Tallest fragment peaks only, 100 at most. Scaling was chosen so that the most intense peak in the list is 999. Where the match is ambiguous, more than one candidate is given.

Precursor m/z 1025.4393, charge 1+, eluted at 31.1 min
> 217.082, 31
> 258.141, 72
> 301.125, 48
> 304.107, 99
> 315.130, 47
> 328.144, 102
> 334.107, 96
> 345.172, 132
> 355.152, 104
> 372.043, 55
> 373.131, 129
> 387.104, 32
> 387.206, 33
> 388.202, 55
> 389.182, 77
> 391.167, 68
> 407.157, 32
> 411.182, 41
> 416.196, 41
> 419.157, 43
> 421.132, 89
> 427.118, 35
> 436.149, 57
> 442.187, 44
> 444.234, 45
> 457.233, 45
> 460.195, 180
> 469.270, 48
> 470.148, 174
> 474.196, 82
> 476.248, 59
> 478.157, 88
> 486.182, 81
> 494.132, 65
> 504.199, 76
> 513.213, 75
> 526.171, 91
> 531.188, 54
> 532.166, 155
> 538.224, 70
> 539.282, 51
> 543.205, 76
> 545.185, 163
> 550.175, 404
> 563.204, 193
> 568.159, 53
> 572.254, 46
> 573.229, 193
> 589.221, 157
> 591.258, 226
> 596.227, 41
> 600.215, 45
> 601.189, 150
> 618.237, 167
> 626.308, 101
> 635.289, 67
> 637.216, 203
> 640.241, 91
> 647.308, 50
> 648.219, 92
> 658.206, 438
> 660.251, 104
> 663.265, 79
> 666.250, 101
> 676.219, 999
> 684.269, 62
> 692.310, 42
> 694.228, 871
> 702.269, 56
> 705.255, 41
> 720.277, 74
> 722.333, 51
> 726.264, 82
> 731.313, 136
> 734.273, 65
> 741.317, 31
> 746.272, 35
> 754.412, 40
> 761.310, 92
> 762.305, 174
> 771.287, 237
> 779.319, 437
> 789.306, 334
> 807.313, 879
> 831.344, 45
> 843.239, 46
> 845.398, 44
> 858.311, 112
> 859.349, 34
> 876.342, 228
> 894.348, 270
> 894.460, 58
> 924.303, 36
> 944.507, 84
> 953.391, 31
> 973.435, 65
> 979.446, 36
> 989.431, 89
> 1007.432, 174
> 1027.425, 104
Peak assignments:
217.082 → b2
258.141 → int SGI
304.107 → b3
334.107 → int SMD
345.172 → int SGIS
421.132 → int SMDS
532.166 → b5-H2O
550.175 → b5
637.216 → b6
676.219 → b7-H2O
694.228 → b7
722.333 → y7
779.319 → a8
789.306 → b8-H2O
807.313 → b8
876.342 → b9-H2O
894.348 → b9
1007.432 → precursor-H2O
Ranking:
1. SESMDSGISL - very strong
Mods: none | Calculated mass: 1024.4383 Da | Precursor mass error: -6.1 ppm | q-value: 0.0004 | Observed mass: 1024.432 Da

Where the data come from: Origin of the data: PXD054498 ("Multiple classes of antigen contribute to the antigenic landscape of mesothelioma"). The sample is from Homo sapiens. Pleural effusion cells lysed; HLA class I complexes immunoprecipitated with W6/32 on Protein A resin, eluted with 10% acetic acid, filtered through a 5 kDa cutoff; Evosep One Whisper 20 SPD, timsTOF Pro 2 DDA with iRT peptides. Sample details: material: pleural effusion cells; clinical group: epithelioid malignant pleural mesothelioma; extract: HLA class I peptides (W6/32 immunoprecipitation). Take into account that no protease digestion was applied to these peptides. Mass spectrometer: Bruker Daltonics timsTOF series.